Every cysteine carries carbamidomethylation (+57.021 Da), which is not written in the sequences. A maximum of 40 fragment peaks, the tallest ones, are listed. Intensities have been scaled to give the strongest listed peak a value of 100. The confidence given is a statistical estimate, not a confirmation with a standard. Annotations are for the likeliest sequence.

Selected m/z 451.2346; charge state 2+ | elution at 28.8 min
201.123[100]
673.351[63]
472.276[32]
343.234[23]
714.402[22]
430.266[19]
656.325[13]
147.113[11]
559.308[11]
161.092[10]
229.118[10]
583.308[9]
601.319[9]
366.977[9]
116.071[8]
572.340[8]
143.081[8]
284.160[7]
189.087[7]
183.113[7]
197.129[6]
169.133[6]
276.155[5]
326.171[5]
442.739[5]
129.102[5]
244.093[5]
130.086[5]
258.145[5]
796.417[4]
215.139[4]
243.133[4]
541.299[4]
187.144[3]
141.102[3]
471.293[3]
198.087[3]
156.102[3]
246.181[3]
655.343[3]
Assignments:
y1-H2O: 129.10
y1-NH3: 130.09
y1: 147.11
int PV-CO: 169.13
int PV: 197.13
a2: 201.12
b2: 229.12
int NE: 244.09
y2: 246.18
int SPV: 284.16
y3: 343.23
y4: 430.27
y5-H2O: 541.30
y5: 559.31
y6-H2O: 655.34
y6-NH3: 656.33
y6: 673.35
Shortlist:
  DLNESPVK (prob. 0.99)
Calculated mass: 900.4553 Da | Precursor error: -0.7 ppm | Protein match: BRCA1-A complex subunit RAP80 (UIMC1, Q96RL1) | Position in protein: 673-680 | Taxon: Homo sapiens | Order taken from the database: D1-L2

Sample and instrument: Sample: Homo sapiens. Cleaved with trypsin. Fragmentation method: HCD.